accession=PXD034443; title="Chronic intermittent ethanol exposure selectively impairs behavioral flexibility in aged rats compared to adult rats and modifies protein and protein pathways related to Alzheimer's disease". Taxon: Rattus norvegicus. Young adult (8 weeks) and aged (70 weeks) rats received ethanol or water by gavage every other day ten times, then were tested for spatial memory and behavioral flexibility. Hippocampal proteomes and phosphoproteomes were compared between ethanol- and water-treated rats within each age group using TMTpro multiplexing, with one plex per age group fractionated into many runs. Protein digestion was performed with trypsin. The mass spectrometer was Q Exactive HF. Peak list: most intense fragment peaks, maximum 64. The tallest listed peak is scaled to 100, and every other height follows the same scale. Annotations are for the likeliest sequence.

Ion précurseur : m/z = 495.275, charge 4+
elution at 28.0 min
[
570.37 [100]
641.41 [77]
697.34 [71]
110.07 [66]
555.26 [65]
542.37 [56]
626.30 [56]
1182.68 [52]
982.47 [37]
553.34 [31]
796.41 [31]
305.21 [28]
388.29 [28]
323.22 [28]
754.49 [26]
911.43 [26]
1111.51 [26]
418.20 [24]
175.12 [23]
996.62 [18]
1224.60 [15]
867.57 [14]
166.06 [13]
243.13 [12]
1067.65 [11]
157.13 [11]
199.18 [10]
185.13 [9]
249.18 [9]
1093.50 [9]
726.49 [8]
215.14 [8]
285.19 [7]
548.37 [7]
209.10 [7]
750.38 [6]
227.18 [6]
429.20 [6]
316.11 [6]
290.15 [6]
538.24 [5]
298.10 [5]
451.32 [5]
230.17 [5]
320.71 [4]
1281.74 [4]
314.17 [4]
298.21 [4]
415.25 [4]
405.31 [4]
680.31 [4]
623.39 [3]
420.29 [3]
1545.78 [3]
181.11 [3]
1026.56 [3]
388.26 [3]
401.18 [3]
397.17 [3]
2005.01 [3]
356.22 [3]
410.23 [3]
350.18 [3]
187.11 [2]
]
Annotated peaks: y1 at 175.12 | y2 at 290.15 | y3 at 418.20 | y4 at 555.26 | y5 at 626.30 | y6 at 697.34 | y7 at 796.41 | y8 at 911.43 | y9 at 982.47 | y10 at 1111.51 | y11 at 1224.60 | y14 at 1545.78 | b2 at 570.37 | b3 at 641.41 | b4 at 754.49 | b5 at 867.57 | b6 at 996.62 | b7 at 1067.65 | b8 at 1182.68 | b9 at 1281.74 | y3-NH3 at 401.18 | y4-NH3 at 538.24 | y6-NH3 at 680.31 | y10-H2O at 1093.50 | b2-NH3 at 553.34 | b3-H2O at 623.39 | a1 at 405.31 | a2 at 542.37 | a4 at 726.49 | int(AL-CO) at 157.13 | int(HA-CO) at 181.11 | int(AL) at 185.13 | int(LL-CO) at 199.18 | int(HA) at 209.10 | int(LE-CO) at 215.14 | int(LL) at 227.18 | int(LE) at 243.13 | int(EAD-H2O) at 298.10 | int(ALL) at 298.21 | int(LEA) at 314.17 | int(EAD) at 316.11 | int(LLE) at 356.22 | int(LEAD) at 429.20 | immonium H at 110.07 | whole tag at 305.21
Candidates:
#1 K[TMTpro]HALLEADVAAHQDR (0.90)
#2 [TMTpro]-KHALLEADVAAHQDR (0.10)
Too few site-determining ions to place the modification firmly.
PTMs: a TMTpro tag on K1 | Calculated monoisotopic mass: 1977.0717 Da | Cleavages seen: 14 of 14 | Measured neutral mass: 1977.071 Da